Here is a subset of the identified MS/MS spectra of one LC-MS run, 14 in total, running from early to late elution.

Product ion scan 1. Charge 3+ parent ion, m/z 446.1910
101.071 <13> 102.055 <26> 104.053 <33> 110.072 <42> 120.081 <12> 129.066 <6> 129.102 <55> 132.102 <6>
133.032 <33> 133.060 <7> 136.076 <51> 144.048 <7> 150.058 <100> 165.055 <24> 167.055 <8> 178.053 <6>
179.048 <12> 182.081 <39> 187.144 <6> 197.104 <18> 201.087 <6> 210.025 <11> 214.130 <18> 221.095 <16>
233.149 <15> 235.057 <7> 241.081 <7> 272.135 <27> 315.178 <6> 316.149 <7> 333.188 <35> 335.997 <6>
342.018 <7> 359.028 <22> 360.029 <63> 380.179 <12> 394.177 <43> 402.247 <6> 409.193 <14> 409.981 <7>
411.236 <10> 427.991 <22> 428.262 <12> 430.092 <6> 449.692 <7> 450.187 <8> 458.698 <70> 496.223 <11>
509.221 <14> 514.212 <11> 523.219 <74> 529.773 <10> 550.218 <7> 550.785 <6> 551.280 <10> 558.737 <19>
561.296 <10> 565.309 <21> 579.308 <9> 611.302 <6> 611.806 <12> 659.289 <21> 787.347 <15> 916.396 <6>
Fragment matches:
150.058 y1
523.219 b8++
458.698 b7++
136.076 Imm-Y
394.177 b6++
110.072 Imm-H
104.053 Imm-M
272.135 b2
102.055 Imm-E
659.289 b5
558.737 b9++
221.095 y2
787.347 b6
409.193 b3
101.071 Imm-Q
514.212 b8-H2O++
496.223 b4
450.187 b7-NH3++
449.692 b7-H2O++
550.218 y5
201.087 internal-EA
916.396 b7
Rank 1: RDHSYQEEAAM, 99%

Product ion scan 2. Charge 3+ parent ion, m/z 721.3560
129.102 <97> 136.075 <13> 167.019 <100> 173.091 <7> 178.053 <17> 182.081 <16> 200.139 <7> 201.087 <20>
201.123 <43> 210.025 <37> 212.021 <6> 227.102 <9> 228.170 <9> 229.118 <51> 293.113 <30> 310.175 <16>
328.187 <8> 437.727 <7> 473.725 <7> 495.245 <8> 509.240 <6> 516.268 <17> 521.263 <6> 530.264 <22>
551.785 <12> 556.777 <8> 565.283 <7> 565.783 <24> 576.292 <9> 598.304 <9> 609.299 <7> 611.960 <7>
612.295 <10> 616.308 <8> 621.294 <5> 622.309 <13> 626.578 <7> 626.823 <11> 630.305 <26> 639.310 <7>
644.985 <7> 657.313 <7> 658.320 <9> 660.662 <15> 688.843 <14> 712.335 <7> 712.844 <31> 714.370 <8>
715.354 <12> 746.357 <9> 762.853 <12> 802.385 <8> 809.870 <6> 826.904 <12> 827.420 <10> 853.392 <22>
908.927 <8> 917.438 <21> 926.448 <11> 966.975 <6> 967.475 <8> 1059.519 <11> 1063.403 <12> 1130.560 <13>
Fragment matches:
229.118 b2
201.123 a2
853.392 y15++
917.438 y16++
310.175 y2
182.081 y1
136.075 Imm-Y
926.448 b17++
612.295 y16+++ M+1
746.357 y6
328.187 b3
495.245 y8++
967.475 y17++ M+1
714.370 b7
908.927 y16-NH3++
611.960 y16+++
644.985 y17+++
609.299 y5
437.727 y7++
966.975 y17++
809.870 y14++
Rank 1: DLVKSGNLTEDDKHNNAKY via the M+1 peak, 99%

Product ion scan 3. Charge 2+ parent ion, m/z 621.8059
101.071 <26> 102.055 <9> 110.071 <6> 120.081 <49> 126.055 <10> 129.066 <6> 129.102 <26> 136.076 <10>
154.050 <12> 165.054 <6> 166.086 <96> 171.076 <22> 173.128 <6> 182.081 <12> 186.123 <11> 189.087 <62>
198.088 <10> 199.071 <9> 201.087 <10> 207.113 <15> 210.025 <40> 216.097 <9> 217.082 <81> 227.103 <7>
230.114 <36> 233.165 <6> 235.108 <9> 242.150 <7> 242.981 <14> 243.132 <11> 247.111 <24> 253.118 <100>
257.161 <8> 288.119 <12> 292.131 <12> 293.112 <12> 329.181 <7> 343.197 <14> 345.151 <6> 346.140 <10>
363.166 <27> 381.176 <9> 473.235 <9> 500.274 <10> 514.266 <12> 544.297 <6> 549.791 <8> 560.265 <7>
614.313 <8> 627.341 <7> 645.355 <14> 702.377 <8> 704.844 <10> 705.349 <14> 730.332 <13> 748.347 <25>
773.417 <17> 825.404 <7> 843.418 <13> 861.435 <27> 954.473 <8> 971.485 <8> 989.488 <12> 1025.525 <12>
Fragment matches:
253.118 y2
166.086 y1
217.082 b2
189.087 a2
120.081 Imm-F
363.166 y3-H2O
861.435 b9
101.071 Imm-Q
748.347 b8
730.332 b8-H2O
843.418 b9-H2O
989.488 b10
288.119 b3
1025.525 y10
186.123 internal-GK
201.087 internal-EA
198.088 internal-QS-H2O
216.097 internal-QS
235.108 y2-H2O
102.055 Imm-E
381.176 y3
473.235 b5
199.071 b2-H2O
971.485 b10-H2O
257.161 internal-AGK
560.265 b6
242.150 internal-IQ
329.181 internal-SIQ
129.066 internal-AG
Rank 1: SEAGKSTSIQSF via the M+1 peak, 99%

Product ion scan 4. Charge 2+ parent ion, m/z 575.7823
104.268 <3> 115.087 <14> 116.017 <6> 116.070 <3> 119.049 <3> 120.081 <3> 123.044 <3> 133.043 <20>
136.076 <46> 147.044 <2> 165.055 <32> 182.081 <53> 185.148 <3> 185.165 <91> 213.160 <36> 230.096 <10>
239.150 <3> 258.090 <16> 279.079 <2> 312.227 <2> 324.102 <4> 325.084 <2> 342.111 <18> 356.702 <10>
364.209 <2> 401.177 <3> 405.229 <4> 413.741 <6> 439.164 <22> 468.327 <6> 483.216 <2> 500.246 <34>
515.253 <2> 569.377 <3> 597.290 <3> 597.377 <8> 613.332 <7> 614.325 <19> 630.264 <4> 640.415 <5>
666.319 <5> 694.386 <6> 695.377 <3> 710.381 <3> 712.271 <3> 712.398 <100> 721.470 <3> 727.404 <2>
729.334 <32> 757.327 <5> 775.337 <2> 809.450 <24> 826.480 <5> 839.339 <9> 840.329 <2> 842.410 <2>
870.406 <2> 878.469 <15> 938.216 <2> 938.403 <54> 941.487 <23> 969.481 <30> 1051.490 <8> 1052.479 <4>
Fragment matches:
712.398 b6
185.165 a2
938.403 y7
182.081 y1
136.076 Imm-Y
213.160 b2
500.246 internal-VRED
969.481 b8
809.450 b7
941.487 a8
439.164 y3
133.043 Imm-C(cam)
342.111 y2
258.090 internal-PC[Carbamidomethyl]
230.096 internal-PC[Carbamidomethyl]-CO
356.702 b6++
839.339 y6
1051.490 y8
597.377 b5
468.327 b4
694.386 b6-H2O
324.102 y2-H2O
405.229 b7++
401.177 internal-RED
695.377 b6-NH3
569.377 a5
312.227 b3
Rank 1: VIVREDPC[Carbamidomethyl]Y, 99%

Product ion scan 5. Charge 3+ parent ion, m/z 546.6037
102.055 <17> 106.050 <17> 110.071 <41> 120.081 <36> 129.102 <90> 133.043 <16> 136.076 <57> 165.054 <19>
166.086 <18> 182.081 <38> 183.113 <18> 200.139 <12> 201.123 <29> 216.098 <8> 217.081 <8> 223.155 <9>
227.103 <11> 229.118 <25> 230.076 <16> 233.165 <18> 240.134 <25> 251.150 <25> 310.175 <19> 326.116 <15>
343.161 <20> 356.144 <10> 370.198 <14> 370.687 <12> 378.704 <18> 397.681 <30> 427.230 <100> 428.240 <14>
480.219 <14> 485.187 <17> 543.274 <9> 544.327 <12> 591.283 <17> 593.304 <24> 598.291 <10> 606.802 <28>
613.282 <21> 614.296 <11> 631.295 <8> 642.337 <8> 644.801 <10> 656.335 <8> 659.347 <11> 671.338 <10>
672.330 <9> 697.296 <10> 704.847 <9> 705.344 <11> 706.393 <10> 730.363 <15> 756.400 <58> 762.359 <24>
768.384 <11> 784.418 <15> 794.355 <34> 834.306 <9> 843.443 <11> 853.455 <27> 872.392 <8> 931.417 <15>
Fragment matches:
136.076 Imm-Y
110.071 Imm-H
182.081 y1
794.355 y6
397.681 y6++
201.123 a2
229.118 b2
762.359 y12++
593.304 b5
613.282 internal-PEEEK
343.161 b3
310.175 y2
102.055 Imm-E
591.283 y9++
485.187 internal-PEEE
931.417 y7
480.219 internal-DNIH
843.443 b7
705.344 y11++ M+1
706.393 b6
697.296 y5
356.144 internal-PEE
704.847 y11++
Rank 1: LDNIHLHPEEEKY via the M+1 peak, 99%

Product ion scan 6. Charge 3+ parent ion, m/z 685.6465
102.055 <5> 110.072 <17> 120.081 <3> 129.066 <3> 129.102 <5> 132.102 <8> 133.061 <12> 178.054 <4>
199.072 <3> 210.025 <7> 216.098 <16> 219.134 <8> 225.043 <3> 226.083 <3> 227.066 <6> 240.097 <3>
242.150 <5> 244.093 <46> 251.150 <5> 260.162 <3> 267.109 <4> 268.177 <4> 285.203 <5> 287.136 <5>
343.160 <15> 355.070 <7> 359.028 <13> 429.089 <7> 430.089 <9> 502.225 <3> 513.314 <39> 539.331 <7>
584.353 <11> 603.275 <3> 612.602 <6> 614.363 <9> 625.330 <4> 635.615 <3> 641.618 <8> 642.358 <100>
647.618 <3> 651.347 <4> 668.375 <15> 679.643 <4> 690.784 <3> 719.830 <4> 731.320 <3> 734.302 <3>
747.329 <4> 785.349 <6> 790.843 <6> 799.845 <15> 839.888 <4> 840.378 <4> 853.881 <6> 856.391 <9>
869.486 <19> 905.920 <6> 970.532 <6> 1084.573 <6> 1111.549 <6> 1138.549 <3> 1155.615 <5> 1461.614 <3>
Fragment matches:
244.093 b2
110.072 Imm-H
216.098 a2
799.845 y13++
343.160 b3
856.391 y14++
219.134 y2
132.102 y1
785.349 b13++
905.920 y15++
853.881 b14++
790.843 y13-H2O++
227.066 b2-NH3
102.055 Imm-E
719.830 b12++
679.643 precursor-NH3+++
731.320 y12++
1461.614 y12
226.083 b2-H2O
Rank 1: DQVLHEDETTNRMHESL via the M+1 peak, 99%

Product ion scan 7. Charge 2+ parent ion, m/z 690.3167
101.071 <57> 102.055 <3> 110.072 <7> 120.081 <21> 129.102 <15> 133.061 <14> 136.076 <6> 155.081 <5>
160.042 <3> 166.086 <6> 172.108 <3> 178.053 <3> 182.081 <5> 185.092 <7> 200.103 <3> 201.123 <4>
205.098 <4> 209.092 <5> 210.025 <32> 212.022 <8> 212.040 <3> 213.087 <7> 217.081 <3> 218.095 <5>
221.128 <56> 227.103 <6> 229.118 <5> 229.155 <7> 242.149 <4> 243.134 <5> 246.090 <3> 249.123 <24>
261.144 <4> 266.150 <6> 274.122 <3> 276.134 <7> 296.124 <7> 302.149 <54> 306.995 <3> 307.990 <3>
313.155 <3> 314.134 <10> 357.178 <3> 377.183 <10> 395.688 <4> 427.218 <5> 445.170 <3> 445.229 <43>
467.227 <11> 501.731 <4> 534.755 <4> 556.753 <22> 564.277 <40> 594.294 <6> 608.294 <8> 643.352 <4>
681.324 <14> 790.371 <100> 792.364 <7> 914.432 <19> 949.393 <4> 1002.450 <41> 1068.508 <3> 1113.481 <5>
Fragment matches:
790.371 y6
101.071 Imm-Q
221.128 a2
1002.450 y8
564.277 y4
249.123 b2
556.753 y9-H2O++
120.081 Imm-F
467.227 y3
377.183 b3
185.092 internal-PD-CO
213.087 internal-PD
276.134 internal-FQ
136.076 Imm-Y
227.103 internal-PE
182.081 y1
1113.481 y9-NH3
209.092 internal-PE-H2O
534.755 b9++
501.731 y8++
395.688 y6++
1068.508 b9
102.055 Imm-E
Rank 1: TFQPDPEPREY via the M+1 peak, 99%

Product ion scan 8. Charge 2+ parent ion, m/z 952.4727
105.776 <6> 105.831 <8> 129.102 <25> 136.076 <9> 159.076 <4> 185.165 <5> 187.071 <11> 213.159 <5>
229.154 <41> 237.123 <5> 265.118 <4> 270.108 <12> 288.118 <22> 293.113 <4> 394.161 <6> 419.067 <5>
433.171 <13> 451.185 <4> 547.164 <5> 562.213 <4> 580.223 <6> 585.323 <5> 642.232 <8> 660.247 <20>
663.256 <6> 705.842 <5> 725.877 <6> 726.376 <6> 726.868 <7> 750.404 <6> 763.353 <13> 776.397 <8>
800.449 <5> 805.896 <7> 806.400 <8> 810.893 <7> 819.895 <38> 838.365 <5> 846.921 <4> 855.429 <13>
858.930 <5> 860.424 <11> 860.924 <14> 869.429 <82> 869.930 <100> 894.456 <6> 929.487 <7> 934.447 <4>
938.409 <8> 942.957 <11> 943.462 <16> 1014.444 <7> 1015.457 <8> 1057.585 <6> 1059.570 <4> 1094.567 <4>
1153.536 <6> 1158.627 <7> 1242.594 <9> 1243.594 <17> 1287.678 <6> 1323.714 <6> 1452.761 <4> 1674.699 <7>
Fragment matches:
869.930 b15++ M+1
869.429 b15++
819.895 b14++
288.118 b3
943.462 precursor-NH3++
860.924 b15-NH3++
763.353 b13++
433.171 b4-H2O
270.108 b3-H2O
942.957 precursor-H2O++
860.424 b15-H2O++
187.071 b2
136.076 Imm-Y
938.409 b8
810.893 b14-H2O++
750.404 y6
1153.536 b10
1323.714 y11
663.256 b6-H2O
580.223 b5
394.161 internal-TYE
894.456 y15++
705.842 b12++
237.123 internal-TY-CO
213.159 internal-LV
185.165 internal-LV-CO
858.930 y14++
265.118 internal-TY
293.113 internal-YE
159.076 a2
1094.567 y9
562.213 b5-H2O
1452.761 y12
451.185 b4
Rank 1: DATYETKESKKEDLVF via the M+1 peak, 99%

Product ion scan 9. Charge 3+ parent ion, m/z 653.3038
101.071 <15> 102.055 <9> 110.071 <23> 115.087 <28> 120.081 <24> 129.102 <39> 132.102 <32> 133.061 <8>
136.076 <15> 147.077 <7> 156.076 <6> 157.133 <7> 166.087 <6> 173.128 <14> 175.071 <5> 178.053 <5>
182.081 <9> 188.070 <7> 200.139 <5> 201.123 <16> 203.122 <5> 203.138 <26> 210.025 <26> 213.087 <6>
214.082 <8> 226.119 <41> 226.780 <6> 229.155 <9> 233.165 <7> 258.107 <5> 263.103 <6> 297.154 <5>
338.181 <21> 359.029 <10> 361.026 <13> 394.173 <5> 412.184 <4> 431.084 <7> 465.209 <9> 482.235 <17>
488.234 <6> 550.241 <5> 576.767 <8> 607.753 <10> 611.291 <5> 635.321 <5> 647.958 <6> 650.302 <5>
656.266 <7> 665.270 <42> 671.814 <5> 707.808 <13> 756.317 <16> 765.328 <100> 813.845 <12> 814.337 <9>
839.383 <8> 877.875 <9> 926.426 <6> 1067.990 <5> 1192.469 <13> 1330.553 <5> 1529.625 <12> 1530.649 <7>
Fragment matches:
765.328 b13++
132.102 y1
203.138 y2
120.081 Imm-F
110.071 Imm-H
338.181 b3
201.123 b2
756.317 b13-H2O++
101.071 Imm-Q
173.128 a2
707.808 b12++
813.845 b14++
1529.625 b13
102.055 Imm-E
877.875 b15++
576.767 b10++
297.154 internal-PQA
650.302 b11++
412.184 internal-DPQA
Rank 1: TVHSTRPEDEFDDPQAL via the M+1 peak, 99%

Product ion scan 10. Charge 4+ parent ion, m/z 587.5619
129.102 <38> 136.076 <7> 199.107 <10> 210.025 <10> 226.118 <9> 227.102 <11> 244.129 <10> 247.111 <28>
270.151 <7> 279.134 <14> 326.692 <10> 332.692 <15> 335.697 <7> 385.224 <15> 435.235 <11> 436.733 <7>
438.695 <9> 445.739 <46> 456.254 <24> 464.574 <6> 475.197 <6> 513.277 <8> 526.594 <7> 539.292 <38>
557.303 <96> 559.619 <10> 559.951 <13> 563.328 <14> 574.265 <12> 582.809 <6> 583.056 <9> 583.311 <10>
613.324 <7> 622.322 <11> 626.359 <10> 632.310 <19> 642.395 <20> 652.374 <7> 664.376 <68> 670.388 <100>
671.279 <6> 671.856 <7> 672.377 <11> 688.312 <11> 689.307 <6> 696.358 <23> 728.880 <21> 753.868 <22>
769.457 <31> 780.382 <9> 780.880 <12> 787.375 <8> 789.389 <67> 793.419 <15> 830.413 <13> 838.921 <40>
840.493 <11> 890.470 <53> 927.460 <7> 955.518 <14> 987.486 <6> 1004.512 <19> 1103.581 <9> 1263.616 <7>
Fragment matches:
670.388 b6
557.303 b5
664.376 y5
789.389 y13++
890.470 y7
445.739 y7++
838.921 y14++
539.292 b5-H2O
769.457 b7
456.254 b4
696.358 y11++
753.868 y12++
728.880 b13++
642.395 a6
1004.512 y8
632.310 y10++
332.692 y5++
793.419 y6
955.518 b9
279.134 y2
563.328 y4
559.951 y14+++ M+1
830.413 y14-NH3++
780.880 y13-NH3++
227.102 internal-PE
622.322 b11++
435.235 y3
840.493 b8
583.311 precursor-NH3++++ M+1
244.129 internal-DK
326.692 b6-H2O++
559.619 y14+++
199.107 internal-PE-CO
583.056 precursor-NH3++++
1103.581 y9
780.382 y13-H2O++
136.076 Imm-Y
526.594 y13+++
1263.616 y10
613.324 b11-H2O++
270.151 b5-H2O++
671.856 b12++
436.733 y7-H2O++
652.374 b6-H2O
335.697 b6++
464.574 y11+++
582.809 precursor-H2O++++
475.197 internal-ADKC[Carbamidomethyl]
987.486 y8-NH3
Rank 1: RDIATIVADKC[Carbamidomethyl]VNPETKRPY via the M+1 peak, 99%

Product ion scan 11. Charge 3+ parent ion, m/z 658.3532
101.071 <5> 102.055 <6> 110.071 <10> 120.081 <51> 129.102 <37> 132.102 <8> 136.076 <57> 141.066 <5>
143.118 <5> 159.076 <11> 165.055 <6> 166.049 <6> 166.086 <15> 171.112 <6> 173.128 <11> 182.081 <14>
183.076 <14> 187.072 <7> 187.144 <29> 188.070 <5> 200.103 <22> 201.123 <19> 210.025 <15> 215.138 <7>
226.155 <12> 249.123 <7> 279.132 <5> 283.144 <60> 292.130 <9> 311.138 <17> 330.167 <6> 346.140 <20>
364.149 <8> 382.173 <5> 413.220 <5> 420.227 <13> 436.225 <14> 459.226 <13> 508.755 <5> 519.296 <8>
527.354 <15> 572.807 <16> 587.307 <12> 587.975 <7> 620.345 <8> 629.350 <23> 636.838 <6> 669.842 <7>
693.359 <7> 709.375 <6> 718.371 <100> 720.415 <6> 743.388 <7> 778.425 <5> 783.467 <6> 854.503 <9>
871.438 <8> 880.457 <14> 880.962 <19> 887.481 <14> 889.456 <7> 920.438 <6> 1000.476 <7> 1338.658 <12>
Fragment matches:
136.076 Imm-Y
200.103 b2
527.354 y5
887.481 y18++
183.076 b2-NH3
854.503 y9
132.102 y1
783.467 y8
720.415 y15++
102.055 Imm-E
101.071 Imm-Q
Rank 1: AQGNYSEAAKVAANAPKGIL, 90%

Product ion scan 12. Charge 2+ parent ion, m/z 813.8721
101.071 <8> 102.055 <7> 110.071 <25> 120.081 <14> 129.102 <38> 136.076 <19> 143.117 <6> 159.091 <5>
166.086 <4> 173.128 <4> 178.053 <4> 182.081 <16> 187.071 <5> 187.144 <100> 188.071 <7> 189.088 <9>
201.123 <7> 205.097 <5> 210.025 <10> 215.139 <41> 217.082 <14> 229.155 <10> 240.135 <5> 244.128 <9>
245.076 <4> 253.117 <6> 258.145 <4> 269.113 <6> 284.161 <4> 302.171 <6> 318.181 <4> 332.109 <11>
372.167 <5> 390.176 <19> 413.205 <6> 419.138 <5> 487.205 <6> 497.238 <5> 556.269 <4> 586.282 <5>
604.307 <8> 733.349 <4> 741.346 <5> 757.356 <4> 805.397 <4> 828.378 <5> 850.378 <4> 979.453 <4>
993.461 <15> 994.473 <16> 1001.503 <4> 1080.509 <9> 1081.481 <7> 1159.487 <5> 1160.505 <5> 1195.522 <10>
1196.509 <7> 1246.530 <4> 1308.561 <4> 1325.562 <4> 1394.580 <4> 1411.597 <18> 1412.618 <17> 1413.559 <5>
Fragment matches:
187.144 a2
215.139 b2
110.071 Imm-H
136.076 Imm-Y
390.176 y3
1411.597 y12
994.473 y8 M+1
993.461 y8
120.081 Imm-F
217.082 internal-SE
332.109 internal-SED
1195.522 y10
189.088 internal-SE-CO
604.307 y5
102.055 Imm-E
201.123 internal-LS
413.205 b4-H2O
302.171 b3
253.117 y2
497.238 y8++
419.138 internal-SEDS
372.167 y3-H2O
284.161 b3-H2O
733.349 y6
166.086 y1
173.128 internal-LS-CO
245.076 internal-ED
Rank 1: TLSEDSPYETLHSF via the M+1 peak, 99%

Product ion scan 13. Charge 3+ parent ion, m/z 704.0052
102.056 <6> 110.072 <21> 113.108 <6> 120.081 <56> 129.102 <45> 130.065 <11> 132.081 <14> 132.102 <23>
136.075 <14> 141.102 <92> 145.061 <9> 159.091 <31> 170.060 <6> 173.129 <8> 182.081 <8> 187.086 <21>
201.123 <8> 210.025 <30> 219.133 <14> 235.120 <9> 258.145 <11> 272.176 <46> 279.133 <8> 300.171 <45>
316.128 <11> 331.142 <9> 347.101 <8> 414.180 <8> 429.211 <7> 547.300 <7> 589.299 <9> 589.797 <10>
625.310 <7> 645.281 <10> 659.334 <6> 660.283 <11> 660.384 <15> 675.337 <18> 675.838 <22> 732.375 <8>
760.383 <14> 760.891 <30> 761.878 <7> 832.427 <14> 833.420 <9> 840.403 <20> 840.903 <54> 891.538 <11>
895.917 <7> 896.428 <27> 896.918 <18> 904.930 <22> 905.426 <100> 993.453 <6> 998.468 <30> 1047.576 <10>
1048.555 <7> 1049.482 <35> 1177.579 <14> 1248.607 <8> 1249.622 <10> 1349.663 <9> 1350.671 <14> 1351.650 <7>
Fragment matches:
905.426 y16++ M+1
840.903 y15++ M+1
272.176 a2
300.171 b2
1049.482 y9
159.091 Imm-W
760.891 y14++ M+1
132.102 y1
904.930 y16++
675.838 y12++ M+1
840.403 y15++
675.337 y12++
660.384 y5
1350.671 y12 M+1
760.383 y14++
832.427 y7
1177.579 y10
589.797 y10++ M+1
331.142 internal-C[Carbamidomethyl]GI
589.299 y10++
1349.663 y12
1248.607 y11
347.101 internal-EC[Carbamidomethyl]G
547.300 y4
429.211 b3
895.917 y16-H2O++
102.056 Imm-E
Rank 1: IWEC[Carbamidomethyl]GITAKGC[Carbamidomethyl]GDLC[Carbamidomethyl]RVL via the M+2 peak, 90%

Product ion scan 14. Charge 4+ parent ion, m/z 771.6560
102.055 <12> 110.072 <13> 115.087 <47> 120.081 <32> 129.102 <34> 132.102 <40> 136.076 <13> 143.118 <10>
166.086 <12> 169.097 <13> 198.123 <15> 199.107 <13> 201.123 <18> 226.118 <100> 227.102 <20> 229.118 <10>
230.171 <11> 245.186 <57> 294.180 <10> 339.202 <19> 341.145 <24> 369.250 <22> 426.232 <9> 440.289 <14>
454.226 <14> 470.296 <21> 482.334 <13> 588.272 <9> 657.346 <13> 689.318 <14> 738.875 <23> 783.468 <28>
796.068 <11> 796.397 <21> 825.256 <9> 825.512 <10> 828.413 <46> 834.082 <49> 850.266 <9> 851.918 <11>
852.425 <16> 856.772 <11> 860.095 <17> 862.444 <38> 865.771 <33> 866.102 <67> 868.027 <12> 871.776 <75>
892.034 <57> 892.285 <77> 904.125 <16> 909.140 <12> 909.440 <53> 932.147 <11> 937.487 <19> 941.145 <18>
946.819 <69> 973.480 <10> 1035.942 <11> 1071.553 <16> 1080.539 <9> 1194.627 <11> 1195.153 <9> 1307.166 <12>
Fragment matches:
871.776 b23+++
946.819 b25+++
245.186 y2
909.440 b16++
834.082 b22+++
828.413 b8
132.102 y1
341.145 internal-PEN
738.875 b13++
470.296 y4
796.397 b21+++ M+1
339.202 internal-LPQ
904.125 b24+++
1071.553 b19-H2O++
852.425 b15++ M+1
454.226 internal-PENL
440.289 internal-KITP
657.346 b12++
136.076 Imm-Y
102.055 Imm-E
1307.166 b23++
796.068 b21+++
851.918 b15++
973.480 b17++
143.118 a2
1080.539 b19++
Rank 1: GLSARDLDELSRYPEDKITPENLPQIL via the M+1 peak, 95%

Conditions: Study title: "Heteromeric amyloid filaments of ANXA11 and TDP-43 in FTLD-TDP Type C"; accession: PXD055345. Species of origin: Homo sapiens. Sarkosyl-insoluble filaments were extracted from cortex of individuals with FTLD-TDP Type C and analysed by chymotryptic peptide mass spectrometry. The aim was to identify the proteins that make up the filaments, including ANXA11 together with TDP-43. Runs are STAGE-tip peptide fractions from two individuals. Sample details: material: prefrontal cortex, sarkosyl-insoluble filament extract; clinical group: FTLD-TDP type C; extract: sarkosyl-insoluble, chymotrypsin digest; fraction: 1. Protease for the digest: chymotrypsin. MS instrument: Q Exactive Plus | fragmentation: HCD.